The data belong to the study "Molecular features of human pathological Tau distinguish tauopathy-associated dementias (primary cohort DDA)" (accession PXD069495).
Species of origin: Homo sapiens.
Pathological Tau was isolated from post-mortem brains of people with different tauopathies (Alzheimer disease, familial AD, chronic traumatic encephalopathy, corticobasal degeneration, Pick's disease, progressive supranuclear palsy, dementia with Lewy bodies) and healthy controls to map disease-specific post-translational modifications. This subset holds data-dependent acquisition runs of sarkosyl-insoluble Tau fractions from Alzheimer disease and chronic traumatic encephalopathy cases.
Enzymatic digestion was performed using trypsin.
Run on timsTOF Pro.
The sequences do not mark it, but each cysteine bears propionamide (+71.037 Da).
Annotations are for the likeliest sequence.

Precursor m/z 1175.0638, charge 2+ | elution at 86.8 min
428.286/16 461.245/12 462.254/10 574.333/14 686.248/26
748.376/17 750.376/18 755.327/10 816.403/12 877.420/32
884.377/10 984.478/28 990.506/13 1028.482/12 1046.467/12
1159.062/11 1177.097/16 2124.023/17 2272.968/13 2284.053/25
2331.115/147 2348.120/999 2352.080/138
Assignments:
- 877.420: y7
- 748.376: y6
- 2124.023: y17
- 574.333: y5
- 990.506: y8
- 461.245: y4
- 816.403: b6
First choice: QPWYQLSNNEVIECITQGR (fairly confident)
Modified residues: only the fixed ones
Elemental formula: C102H157N29O33S
Calculated mass: 2348.1219 Da
Precursor error: -3.8 ppm
From protein: BDNF/NT-3 growth factors receptor (NTRK2, Q16620)
Residues: 752-770
Observed mass: 2348.113 Da
Residues the ladder does not order: Q1-P2, W3-L6, S7-V11, T16-R19